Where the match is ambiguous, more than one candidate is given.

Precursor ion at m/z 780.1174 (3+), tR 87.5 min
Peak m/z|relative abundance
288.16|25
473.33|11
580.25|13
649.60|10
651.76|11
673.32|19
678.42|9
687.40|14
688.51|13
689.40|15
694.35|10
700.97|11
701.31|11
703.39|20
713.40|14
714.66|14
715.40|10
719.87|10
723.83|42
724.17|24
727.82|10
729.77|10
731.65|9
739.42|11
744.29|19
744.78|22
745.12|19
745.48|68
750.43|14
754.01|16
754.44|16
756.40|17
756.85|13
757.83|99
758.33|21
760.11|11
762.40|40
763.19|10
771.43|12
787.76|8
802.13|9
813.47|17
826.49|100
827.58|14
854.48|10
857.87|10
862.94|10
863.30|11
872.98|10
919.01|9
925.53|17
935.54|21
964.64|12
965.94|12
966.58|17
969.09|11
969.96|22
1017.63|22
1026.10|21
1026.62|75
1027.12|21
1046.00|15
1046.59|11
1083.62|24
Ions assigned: y2 +LR (288.16), y8 (964.64), y17^2 (854.48), b14^2 (756.40), b17^2 +LVL (919.01), b19^2 +VD (1026.10), y9-NH3 (1046.59)
Interpretation: [TMTpro]-AVGVGVASGGTDVHLVLVDLR [0.90]
Modifications: a TMTpro tag on the N-terminus | Formula: C97[13C]7H177N27[15N]2O31 | Calculated monoisotopic mass: 2337.3341 Da | Error: -1.6 ppm | Protein match: Serine hydroxymethyltransferase (glyA, A0A291QG22) | Protein positions: 307-327 | Organism: Streptomyces formicae | Order not fixed by the main ion series: A1-V4, G5-V13, L15-L17, V18-D19, L20-R21

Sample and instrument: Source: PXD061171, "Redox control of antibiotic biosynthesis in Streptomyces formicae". The sample was prepared from Streptomyces formicae. The sample: material: whole-cell biomass; medium: SFM agar; time: 5 days growth. The protease used was trypsin. Data were collected with CID fragmentation on Orbitrap Eclipse. Fragment m/z values are accurate only to about 0.5.